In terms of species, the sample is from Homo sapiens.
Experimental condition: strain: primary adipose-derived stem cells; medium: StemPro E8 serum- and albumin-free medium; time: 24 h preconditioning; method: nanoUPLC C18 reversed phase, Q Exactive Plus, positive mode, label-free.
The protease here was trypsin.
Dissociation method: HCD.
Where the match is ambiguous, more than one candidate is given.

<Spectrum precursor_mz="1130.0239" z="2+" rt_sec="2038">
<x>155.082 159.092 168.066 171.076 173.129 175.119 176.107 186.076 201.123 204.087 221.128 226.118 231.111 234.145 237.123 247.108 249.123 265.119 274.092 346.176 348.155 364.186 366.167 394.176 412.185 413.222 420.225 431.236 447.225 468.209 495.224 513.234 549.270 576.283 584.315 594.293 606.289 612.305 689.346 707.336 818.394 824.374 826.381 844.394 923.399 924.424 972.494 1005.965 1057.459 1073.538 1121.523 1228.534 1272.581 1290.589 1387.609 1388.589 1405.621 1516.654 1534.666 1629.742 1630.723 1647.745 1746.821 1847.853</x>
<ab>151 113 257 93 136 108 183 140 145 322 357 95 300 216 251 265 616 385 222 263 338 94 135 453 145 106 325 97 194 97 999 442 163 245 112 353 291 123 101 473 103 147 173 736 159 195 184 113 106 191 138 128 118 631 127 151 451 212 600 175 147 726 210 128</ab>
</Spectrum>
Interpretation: FTYTVLEDGC(cam)TKHTGEWSK
Assignment confidence: firm
Lower-ranked matches: -
Modifications: carbamidomethylation on C10
Elemental formula: C100H147N25O33S
Precursor error: +0.8 ppm
Taxon: Homo sapiens
Observed mass: 2258.033 Da
Order not fixed by the main ion series: F1-T2, G9-C10, S18-K19
Interpreted peaks: b4-18 495.22 | y7 844.39 | y14 1647.75 | y11 1290.59 | b2 249.12 | y13 1534.67 | y6 707.34 | b3-18 394.18 | y12 1405.62 | b4 513.23 | int(TY) 265.12 | a2 221.13 | b5-18 594.29 | int(TYT-18) 348.16 | y3 420.23 | b2-18 231.11 | y5 606.29 | int(TY-18) 247.11 | int(YTV-18) 346.18 | int(TY-28) 237.12 | y2 234.15 | y13-18 1516.65 | y15 1746.82 | y16(2+) 924.42 | y9 1073.54 | y8 972.49 | y14-18 1629.74 | y7-18 826.38 | y4 549.27 | y12-17 1388.59 | y14-17 1630.72 | y14(2+) 824.37 | int(TV) 201.12 | b3 412.19 | int(TV-28) 173.13 | int(TYT) 366.17 | y16 1847.85 | y12-18 1387.61 | b5 612.31 | y11-18 1272.58 | Imm-W 159.09 | y17(2+) 1005.97 | int(YTV) 364.19